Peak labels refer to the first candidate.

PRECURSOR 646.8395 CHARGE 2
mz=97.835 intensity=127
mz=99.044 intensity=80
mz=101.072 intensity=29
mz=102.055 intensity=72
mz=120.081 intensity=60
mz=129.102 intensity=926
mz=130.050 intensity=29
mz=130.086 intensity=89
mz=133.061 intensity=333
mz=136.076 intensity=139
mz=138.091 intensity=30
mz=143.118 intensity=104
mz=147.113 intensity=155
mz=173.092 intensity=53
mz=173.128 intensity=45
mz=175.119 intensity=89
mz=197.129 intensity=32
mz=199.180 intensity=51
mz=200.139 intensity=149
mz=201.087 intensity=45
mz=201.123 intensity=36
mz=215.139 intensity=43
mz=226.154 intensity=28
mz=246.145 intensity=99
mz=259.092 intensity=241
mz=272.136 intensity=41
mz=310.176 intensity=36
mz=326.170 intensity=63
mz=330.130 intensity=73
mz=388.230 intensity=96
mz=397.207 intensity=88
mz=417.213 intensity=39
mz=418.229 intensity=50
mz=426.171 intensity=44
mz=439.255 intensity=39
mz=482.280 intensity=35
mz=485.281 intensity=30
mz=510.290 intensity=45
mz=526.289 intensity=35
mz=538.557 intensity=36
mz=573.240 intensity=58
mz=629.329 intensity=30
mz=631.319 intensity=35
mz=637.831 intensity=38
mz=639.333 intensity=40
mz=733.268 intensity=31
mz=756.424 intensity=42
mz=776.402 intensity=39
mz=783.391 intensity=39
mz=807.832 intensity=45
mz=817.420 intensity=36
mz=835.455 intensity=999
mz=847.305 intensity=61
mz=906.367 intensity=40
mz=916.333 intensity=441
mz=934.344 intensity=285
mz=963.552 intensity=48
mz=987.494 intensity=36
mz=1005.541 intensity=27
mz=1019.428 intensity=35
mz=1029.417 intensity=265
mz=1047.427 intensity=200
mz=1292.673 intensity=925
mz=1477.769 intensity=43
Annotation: y1 +K (147.113), y2 +Y (310.176), y3 +S (397.207), y4 +I (510.290), y5 +E (639.333), y7 +PV (835.455), y7++ (418.229), y8 +K (963.552), y8++ (482.280), b1 +(+27.99)-T (130.050), b2 +E (259.092), b3 +A (330.130), b7 (783.391), y1-H2O (129.102), y1-NH3 (130.086), a1 (102.055), prec-H2O++ (637.831), prec (1292.673), internal PVE (326.170), internal PVEI (439.255), internal PVEIS (526.289), Y immonium (136.076)
Possible sequences:
* (+27.99)-TEAKPVEISYK | 80%
* T(+27.99)EAKPVEISYK | 5%
The fragments leave the site open.
Observed mass: 1291.664 Da

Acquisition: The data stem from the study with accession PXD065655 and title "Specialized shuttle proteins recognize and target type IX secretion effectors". The sample was obtained from Flavobacterium johnsoniae. The sample: strain: CJ1827 (streptomycin-resistant derivative of ATCC 17061); material: cell lysate; medium: Casitone Yeast Extract (CYE); extract: anti-GFP co-immunoprecipitation after DSSO cross-linking. The peptides come from proteins digested with trypsin. Instrument | Q Exactive Plus. Fragments with a clear isotope pattern were recalculated as singly charged ions.